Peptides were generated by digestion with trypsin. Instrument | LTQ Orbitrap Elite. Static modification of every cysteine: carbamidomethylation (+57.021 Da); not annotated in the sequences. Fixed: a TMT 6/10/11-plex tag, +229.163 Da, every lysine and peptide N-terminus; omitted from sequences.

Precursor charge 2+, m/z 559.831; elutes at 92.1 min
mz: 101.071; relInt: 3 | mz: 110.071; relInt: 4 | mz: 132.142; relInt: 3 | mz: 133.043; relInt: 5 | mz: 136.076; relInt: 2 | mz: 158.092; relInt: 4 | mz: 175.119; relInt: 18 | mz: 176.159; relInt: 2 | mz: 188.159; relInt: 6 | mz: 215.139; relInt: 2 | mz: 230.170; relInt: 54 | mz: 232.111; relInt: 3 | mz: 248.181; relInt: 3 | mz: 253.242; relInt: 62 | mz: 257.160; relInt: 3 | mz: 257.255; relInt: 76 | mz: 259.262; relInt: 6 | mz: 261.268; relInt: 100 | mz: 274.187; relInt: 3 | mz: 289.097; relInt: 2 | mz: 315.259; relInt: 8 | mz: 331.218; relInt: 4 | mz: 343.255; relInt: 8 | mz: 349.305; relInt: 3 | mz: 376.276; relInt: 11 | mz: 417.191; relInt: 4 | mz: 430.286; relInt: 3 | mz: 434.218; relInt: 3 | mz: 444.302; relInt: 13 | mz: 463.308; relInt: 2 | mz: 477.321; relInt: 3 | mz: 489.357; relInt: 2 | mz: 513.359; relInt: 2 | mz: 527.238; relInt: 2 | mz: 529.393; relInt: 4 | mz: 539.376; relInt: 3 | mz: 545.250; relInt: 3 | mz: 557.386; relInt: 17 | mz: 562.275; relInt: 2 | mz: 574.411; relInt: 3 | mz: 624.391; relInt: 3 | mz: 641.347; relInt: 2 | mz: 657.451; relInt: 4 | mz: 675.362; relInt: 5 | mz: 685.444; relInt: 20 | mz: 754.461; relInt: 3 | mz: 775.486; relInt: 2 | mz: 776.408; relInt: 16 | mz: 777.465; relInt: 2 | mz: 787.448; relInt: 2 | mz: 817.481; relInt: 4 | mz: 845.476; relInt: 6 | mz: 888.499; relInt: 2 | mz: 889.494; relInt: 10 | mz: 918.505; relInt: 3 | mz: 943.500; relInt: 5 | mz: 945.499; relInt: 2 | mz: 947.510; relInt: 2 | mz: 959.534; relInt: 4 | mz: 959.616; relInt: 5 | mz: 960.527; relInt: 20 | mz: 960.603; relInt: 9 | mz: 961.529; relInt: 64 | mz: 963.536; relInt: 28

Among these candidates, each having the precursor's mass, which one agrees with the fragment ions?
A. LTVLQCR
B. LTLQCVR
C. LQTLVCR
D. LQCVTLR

B
In terms of matched b and y ions, the counts are 5 for A, 11 for B, 5 for C and 3 for D.

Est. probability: 99%
Ion assignments: Q immonium at 101.071, C(cam) immonium at 133.043, y1-NH3 at 158.092, y1 at 175.119, intact tag at 230.170, y2-NH3 at 257.160, y2 at 274.187, a1 at 315.259, b1 at 343.255, y3-NH3 at 417.191, y3 at 434.218, b2 at 444.302, a3 at 529.393, b3-H2O at 539.376, y4-NH3 at 545.250, b3 at 557.386, y4 at 562.275, a4 at 657.451, y5 at 675.362, b4 at 685.444, y6 at 776.408, a5 at 817.481, b5 at 845.476